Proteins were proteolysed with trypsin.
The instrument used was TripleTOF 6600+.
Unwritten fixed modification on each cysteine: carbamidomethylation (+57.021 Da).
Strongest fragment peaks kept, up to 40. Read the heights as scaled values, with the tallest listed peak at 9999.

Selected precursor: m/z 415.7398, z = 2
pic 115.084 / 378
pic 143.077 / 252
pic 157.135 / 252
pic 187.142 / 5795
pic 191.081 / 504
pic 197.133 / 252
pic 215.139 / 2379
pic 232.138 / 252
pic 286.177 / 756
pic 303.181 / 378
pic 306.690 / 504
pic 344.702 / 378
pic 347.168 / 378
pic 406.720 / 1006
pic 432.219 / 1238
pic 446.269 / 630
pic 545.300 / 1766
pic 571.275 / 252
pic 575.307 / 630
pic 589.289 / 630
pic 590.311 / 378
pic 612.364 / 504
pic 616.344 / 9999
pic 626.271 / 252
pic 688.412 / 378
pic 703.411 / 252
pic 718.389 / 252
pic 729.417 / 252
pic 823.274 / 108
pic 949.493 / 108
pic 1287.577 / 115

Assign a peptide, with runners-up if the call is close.
TIAIEGAR (0.99)

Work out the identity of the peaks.
y3+	303.181
y4+	432.219
y5+	545.300
y6+	616.344
y7+	729.417
b2+	215.139
b3+	286.177
a2+	187.142

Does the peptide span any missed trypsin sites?
Zero missed sites.